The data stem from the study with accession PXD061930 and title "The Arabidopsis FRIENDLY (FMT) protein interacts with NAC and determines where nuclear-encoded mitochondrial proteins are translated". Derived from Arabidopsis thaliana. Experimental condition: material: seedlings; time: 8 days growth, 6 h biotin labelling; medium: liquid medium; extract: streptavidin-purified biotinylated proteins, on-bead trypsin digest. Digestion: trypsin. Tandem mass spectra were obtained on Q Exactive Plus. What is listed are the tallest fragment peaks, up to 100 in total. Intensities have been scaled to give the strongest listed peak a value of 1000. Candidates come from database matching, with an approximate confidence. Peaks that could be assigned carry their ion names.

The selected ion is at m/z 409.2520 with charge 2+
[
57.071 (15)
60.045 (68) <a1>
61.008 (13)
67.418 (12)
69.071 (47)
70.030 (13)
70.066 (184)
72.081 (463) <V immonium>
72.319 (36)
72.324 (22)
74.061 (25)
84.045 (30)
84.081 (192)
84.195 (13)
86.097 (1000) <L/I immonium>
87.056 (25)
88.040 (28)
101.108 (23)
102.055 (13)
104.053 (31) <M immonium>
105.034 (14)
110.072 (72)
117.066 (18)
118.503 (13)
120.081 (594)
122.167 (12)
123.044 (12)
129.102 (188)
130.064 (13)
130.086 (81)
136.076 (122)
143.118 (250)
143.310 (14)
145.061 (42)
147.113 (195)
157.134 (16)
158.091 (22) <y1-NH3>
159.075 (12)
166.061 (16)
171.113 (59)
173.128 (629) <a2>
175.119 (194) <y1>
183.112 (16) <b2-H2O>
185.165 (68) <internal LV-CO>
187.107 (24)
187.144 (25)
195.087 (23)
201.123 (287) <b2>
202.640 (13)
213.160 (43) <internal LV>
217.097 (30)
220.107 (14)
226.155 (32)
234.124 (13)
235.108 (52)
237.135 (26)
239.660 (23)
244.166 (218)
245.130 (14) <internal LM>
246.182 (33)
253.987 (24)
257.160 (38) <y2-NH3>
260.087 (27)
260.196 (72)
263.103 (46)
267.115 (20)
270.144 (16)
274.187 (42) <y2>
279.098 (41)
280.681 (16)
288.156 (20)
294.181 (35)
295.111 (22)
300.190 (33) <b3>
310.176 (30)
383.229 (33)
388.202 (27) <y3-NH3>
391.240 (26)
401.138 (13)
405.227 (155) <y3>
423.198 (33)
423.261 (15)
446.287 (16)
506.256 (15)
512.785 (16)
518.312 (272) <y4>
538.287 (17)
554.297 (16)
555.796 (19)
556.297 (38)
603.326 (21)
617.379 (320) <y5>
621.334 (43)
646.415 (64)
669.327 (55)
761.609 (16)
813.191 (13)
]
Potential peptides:
* SLVLMVR, probability 0.99
Elemental formula: C36H68N10O9S; Calculated mass: 816.4891 Da; Precursor error: +0.4 ppm; Precursor neutral mass: 816.489 Da; Residues whose order the peaks leave open: S1-L2